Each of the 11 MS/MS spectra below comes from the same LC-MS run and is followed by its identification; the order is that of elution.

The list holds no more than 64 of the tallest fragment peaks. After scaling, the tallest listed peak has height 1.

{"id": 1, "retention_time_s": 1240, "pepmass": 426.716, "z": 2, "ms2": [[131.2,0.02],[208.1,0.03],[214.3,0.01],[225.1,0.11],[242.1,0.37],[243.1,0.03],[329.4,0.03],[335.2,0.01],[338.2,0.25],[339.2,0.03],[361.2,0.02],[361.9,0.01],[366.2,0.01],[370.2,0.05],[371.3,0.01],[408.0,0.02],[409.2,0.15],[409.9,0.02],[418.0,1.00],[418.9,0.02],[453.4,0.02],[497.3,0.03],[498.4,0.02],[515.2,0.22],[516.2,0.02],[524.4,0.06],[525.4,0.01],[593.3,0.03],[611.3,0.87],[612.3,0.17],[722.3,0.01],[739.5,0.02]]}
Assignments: 338.2 (y2) | 453.4 (y3) | 524.4 (y4) | 611.3 (y5) | 370.2 (y6++) | 242.1 (b2) | 329.4 (b3) | 515.2 (b5) | 593.3 (y5-H2O) | 225.1 (b2-NH3) | 497.3 (b5-H2O) | 418.0 (precursor-H2O++) | 516.2 (b5 M+1) | 525.4 (y4 M+1) | 612.3 (y5 M+1)
Top candidate: LQSADYR [very strong, 99%]
Calculated monoisotopic mass: 851.4137 Da; Explained intensity: 88%; Cleavages seen: 5 of 6

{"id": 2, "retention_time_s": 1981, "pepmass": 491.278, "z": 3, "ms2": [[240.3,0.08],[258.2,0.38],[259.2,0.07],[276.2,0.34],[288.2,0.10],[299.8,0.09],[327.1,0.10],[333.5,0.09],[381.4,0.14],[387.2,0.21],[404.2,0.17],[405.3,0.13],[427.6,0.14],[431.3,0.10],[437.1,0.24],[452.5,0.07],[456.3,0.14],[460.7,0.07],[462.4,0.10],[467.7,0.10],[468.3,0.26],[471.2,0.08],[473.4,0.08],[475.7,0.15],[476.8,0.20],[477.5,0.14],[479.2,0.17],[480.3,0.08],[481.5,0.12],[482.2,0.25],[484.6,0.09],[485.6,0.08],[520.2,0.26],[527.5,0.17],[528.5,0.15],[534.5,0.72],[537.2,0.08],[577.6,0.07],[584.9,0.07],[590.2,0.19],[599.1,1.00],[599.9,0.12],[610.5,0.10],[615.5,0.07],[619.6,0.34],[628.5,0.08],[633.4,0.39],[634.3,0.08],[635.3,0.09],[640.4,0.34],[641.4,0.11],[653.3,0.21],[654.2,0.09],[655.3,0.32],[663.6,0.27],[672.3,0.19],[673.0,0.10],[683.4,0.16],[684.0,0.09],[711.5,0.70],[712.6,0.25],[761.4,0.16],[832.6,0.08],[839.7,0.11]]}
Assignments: 276.2 (y2) | 405.3 (y3) | 520.2 (y4) | 633.4 (y5) | 761.4 (y6) | 381.4 (y6++) | 832.6 (y7) | 473.4 (y8++) | 537.2 (y9++) | 640.4 (b5) | 711.5 (b6) | 476.8 (b8++) | 534.5 (b9++) | 599.1 (b10++) | 663.6 (b11++) | 258.2 (y2-H2O) | 387.2 (y3-H2O) | 634.3 (y5 M+1) | 641.4 (b5 M+1) | 712.6 (b6 M+1)
Top candidate: LREQLAKIDEEK [very strong, 99%]
Calculated monoisotopic mass: 1470.8042 Da; Explained intensity: 50%; Cleavages seen: 9 of 11

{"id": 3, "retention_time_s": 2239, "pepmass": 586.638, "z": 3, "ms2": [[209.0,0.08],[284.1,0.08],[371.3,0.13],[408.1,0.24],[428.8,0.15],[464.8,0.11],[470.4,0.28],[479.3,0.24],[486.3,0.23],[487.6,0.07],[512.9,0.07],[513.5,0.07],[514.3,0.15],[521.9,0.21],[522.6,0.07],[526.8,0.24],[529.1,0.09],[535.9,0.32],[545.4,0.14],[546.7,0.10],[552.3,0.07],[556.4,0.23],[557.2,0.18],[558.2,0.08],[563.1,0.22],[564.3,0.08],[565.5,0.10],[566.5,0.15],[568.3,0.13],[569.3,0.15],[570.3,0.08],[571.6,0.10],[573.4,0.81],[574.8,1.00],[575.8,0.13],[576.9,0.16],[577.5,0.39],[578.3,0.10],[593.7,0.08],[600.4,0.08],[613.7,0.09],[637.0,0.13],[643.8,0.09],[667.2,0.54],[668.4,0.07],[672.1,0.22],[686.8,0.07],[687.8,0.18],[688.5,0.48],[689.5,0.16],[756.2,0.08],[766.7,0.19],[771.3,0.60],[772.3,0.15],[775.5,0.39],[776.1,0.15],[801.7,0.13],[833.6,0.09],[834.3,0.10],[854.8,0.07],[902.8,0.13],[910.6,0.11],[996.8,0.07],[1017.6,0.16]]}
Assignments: 486.3 (y4) | 688.5 (y6) | 1017.6 (y9) | 775.5 (y14++) | 428.8 (b8++) | 535.9 (b10++) | 637.0 (b12++) | 470.4 (b9-H2O++) | 526.8 (b10-H2O++) | 371.3 (b7++ or y3-H2O) | 556.4 (y5-NH3 or b5-NH3) | 573.4 (y5 or b5) | 689.5 (y6 M+1)
Top candidate: AHNLHPADTLDSPTIR [very strong, 99%]
Calculated monoisotopic mass: 1756.8856 Da; Explained intensity: 31%; Cleavages seen: 5 of 15

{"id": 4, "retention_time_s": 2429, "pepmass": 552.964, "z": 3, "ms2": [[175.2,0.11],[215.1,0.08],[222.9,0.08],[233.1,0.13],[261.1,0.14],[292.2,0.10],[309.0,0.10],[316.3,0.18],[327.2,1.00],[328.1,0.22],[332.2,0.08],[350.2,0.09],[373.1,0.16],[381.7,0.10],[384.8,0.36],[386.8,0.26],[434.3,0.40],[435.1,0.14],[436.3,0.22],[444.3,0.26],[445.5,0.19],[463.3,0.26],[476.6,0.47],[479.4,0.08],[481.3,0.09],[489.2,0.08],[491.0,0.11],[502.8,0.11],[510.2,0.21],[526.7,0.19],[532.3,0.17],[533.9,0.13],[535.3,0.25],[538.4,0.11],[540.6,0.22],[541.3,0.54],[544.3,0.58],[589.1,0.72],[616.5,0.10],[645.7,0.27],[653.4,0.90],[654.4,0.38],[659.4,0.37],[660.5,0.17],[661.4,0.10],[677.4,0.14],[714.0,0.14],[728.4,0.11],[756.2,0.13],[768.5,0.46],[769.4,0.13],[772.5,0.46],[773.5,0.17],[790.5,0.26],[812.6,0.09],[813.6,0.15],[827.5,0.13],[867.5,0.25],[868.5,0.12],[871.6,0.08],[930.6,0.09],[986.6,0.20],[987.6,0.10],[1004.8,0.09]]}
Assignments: 261.1 (y3) | 332.2 (y4) | 653.4 (y7) | 327.2 (y7++) | 768.5 (y8) | 384.8 (y8++) | 867.5 (y9) | 434.3 (y9++) | 491.0 (y10++) | 540.6 (y11++) | 589.1 (y12++) | 645.7 (y13++) | 714.0 (y14++) | 476.6 (y14+++) | 510.2 (y15+++) | 481.3 (b4) | 677.4 (b6) | 790.5 (b7) | 502.8 (b9++) | 538.4 (y6-H2O) | 350.2 (b3-H2O) | 463.3 (b4-H2O) | 659.4 (b6-H2O) | 772.5 (b7-H2O) | 871.6 (b8-H2O) | 654.4 (y7 M+1) | 660.5 (b6-H2O M+1) | 769.4 (y8 M+1) | 773.5 (b7-H2O M+1) | 868.5 (y9 M+1)
Top candidate: ETHLPVIVDPSHAGGK [very strong, 99%]
Calculated monoisotopic mass: 1655.8631 Da; Explained intensity: 61%; Cleavages seen: 11 of 15

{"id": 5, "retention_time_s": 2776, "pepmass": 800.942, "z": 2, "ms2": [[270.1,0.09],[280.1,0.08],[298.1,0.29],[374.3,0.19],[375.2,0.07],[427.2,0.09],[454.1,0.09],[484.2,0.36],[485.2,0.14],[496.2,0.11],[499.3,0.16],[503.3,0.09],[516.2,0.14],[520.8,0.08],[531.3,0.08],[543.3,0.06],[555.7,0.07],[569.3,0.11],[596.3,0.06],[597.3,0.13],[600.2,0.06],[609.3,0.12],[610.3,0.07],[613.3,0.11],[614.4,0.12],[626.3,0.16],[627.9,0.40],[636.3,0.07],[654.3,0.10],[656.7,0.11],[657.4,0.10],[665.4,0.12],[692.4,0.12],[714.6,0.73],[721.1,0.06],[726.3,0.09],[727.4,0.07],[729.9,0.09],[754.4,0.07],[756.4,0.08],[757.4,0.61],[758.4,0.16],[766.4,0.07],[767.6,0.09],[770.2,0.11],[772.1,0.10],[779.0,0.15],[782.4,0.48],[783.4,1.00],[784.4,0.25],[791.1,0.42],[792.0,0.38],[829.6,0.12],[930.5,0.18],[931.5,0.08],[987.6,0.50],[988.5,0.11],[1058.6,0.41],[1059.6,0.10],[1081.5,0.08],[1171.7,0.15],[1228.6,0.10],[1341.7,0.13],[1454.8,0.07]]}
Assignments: 692.4 (y6) | 829.6 (y7) | 930.5 (y8) | 987.6 (y9) | 1058.6 (y10) | 1171.7 (y11) | 665.4 (y13++) | 729.9 (y14++) | 543.3 (b6) | 614.4 (b7) | 1081.5 (b12) | 1228.6 (b13) | 1341.7 (b14) | 1454.8 (b15) | 503.3 (y4-NH3) | 520.8 (y10-H2O++) | 721.1 (y14-H2O++) | 756.4 (y15-H2O++) | 596.3 (b7-H2O) | 597.3 (b7-NH3) | 754.4 (b9-H2O) | 931.5 (y8 M+1) | 988.5 (y9 M+1) | 1059.6 (y10 M+1)
Top candidate: AAESALAGTHTAFIIK [very strong, 99%]
Calculated monoisotopic mass: 1599.8621 Da; Explained intensity: 28%; Cleavages seen: 12 of 15

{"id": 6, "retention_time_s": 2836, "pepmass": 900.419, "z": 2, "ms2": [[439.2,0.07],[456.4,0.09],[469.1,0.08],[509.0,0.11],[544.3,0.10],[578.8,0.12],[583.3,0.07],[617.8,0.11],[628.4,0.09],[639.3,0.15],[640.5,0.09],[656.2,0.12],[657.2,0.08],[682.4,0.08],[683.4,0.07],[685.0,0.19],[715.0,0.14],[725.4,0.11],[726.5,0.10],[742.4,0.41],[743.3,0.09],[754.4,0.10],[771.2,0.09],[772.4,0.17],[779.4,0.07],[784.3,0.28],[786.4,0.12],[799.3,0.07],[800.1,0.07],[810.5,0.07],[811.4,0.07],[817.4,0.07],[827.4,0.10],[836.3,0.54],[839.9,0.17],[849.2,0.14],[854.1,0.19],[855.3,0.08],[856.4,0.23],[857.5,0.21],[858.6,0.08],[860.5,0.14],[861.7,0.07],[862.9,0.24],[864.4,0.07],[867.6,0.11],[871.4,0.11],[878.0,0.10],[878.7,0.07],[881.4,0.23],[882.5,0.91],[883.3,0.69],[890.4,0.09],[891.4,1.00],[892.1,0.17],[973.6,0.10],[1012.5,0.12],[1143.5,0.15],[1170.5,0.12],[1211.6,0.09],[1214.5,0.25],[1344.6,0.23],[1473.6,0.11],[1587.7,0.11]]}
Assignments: 784.3 (y7) | 1012.5 (y9) | 1143.5 (y10) | 1214.5 (y11) | 715.0 (y13++) | 779.4 (y14++) | 836.3 (y15++) | 1344.6 (b12) | 1473.6 (b13) | 1587.7 (b14) | 862.9 (b15++) | 439.2 (y4-NH3) | 639.3 (b6-H2O) | 1211.6 (b11-H2O) | 891.4 (precursor-H2O++)
Top candidate: EIETLAMLDRGDENHG [very strong, 99%]
Calculated monoisotopic mass: 1798.8156 Da; Explained intensity: 33%; Cleavages seen: 11 of 15

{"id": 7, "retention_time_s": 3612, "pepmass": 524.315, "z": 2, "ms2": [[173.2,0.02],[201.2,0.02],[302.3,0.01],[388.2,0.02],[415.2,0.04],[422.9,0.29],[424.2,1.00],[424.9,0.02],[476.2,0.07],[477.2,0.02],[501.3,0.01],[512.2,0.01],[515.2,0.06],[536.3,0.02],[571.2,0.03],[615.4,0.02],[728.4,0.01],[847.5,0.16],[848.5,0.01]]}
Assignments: 536.3 (y4) | 847.5 (y7) | 424.2 (y7++) | 201.2 (b2) | 512.2 (b5) | 415.2 (y7-H2O++) | 173.2 (a2) | 515.2 (precursor-H2O++) | 848.5 (y7 M+1)
Top candidate: SIPTLTIFR [strong, 90%]
Calculated monoisotopic mass: 1046.6124 Da; Explained intensity: 73%; Cleavages seen: 2 of 8

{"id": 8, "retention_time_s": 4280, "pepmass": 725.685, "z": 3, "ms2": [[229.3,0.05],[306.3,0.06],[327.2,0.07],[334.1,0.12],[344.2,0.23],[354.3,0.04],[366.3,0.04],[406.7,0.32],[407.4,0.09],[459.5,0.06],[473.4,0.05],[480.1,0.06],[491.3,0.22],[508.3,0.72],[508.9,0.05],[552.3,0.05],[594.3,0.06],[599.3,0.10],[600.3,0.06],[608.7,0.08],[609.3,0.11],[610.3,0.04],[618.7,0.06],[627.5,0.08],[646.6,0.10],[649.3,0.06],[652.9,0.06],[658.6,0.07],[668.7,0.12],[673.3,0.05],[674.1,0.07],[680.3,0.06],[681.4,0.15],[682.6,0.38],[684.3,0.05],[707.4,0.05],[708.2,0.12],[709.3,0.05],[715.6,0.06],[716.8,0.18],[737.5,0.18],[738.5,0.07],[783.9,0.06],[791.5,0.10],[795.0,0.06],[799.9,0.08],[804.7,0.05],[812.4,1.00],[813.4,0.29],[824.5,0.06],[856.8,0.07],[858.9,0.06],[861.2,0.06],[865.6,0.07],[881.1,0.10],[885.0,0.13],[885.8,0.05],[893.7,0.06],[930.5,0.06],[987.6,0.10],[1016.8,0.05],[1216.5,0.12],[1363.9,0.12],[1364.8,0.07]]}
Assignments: 812.4 (y8) | 406.7 (y8++) | 508.3 (y10++) | 646.6 (y12++) | 783.9 (y14++) | 865.6 (y15++) | 987.6 (y17++) | 609.3 (b5) | 737.5 (b6) | 1216.5 (b10) | 608.7 (b10++) | 682.6 (b11++) | 795.0 (b14++) | 858.9 (b15++) | 354.3 (y3-H2O) | 673.3 (b11-H2O++) | 610.3 (b5 M+1) | 738.5 (b6 M+1) | 813.4 (y8 M+1)
Top candidate: NSPFYQFFQGFPGAQSPQK [very strong, 99%]
Calculated monoisotopic mass: 2174.0221 Da; Explained intensity: 51%; Cleavages seen: 10 of 18

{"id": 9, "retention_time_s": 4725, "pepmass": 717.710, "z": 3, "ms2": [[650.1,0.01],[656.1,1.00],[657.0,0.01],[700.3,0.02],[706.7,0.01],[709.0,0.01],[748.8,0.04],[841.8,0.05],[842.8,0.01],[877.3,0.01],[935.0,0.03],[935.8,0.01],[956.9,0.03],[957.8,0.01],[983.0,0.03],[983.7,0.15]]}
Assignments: 748.8 (y12++) | 935.0 (y15++) | 983.0 (y16++) | 656.1 (y16+++ or b6)
Top candidate: DAPDAWIIYNIWQIAHPK [strong, 90%]
Calculated monoisotopic mass: 2150.0949 Da; Explained intensity: 76%; Cleavages seen: 3 of 17

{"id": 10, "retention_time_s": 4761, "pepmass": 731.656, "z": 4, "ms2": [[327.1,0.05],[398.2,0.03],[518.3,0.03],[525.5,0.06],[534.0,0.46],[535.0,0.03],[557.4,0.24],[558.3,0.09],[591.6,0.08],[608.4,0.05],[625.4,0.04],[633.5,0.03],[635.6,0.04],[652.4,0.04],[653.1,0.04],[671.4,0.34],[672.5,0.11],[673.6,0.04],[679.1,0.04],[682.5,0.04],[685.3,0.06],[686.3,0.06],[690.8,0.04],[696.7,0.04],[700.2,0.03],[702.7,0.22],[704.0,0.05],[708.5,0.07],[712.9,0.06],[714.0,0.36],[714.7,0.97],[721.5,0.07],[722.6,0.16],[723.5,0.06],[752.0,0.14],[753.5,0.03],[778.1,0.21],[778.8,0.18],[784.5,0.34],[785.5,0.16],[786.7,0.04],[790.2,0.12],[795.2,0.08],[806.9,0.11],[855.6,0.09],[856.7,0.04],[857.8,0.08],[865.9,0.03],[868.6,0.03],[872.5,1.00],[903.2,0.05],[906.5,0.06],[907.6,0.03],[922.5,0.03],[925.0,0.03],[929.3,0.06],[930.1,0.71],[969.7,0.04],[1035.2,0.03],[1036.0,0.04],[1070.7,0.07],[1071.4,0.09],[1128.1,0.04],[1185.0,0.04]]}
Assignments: 557.4 (y5) | 671.4 (y6) | 784.5 (y7) | 855.6 (y8) | 534.0 (y10++) | 922.5 (b8) | 721.5 (b13++) | 806.9 (b15++) | 872.5 (b16++) | 1035.2 (b19++) | 1070.7 (b20++) | 714.0 (b20+++) | 752.0 (b21+++) | 790.2 (b22+++) | 591.6 (y11++ or y17-H2O+++) | 558.3 (y5 M+1) | 672.5 (y6 M+1) | 785.5 (y7 M+1) | 856.7 (y8 M+1)
Top candidate: RPIVIPMDIVVHAIGMDPNALNPEIAK [very strong, 99%]
Calculated monoisotopic mass: 2922.5823 Da; Explained intensity: 48%; Cleavages seen: 9 of 26

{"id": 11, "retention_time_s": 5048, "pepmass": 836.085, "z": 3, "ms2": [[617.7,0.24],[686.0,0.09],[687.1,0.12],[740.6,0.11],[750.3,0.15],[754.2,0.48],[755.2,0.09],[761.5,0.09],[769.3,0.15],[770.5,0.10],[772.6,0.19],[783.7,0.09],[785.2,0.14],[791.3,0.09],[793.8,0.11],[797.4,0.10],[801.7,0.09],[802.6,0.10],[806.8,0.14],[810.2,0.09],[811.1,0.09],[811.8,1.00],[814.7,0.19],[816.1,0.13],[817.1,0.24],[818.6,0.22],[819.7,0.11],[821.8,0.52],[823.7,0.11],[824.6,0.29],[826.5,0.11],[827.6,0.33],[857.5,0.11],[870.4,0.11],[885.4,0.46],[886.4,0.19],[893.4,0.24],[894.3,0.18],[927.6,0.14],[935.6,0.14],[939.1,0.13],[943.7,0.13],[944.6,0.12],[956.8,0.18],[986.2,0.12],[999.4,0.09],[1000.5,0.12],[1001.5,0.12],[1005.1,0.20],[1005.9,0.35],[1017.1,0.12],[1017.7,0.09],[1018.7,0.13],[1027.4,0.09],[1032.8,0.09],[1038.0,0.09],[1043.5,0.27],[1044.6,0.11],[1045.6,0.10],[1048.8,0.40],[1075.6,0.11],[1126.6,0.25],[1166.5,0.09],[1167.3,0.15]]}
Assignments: 772.6 (y7) | 935.6 (y8) | 754.2 (y13++) | 811.8 (y14++) | 1005.1 (y18++) | 885.4 (b8) | 1000.5 (b9) | 1017.1 (b18++) | 1166.5 (b21++) | 886.4 (b8 M+1)
Top candidate: VRLEGNTDDRGTQEYNLALGER [strong, 90%]
Calculated monoisotopic mass: 2505.2208 Da; Explained intensity: 26%; Cleavages seen: 7 of 21

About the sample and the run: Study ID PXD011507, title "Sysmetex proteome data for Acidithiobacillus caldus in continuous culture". Sample organism: Acidithiobacillus caldus. Reference proteome of the acidophilic sulfur-oxidising bacterium Acidithiobacillus caldus grown axenically in continuous culture, part of a biomining project studying planktonic and biofilm cells of single and mixed acidophile cultures on chalcopyrite. Recorded for this sample: strain: DSM 8584; genome: GCF_000175575.2; setting: axenic continuous culture, 38 °C; medium: Mackintosh basal salt medium with 5 mM potassium tetrathionate, pH 2.0. Enzyme: trypsin. The mass spectrometer used was LTQ Orbitrap Elite, with CID as the fragmentation method. Expect fragment mass errors of up to 0.5 m/z.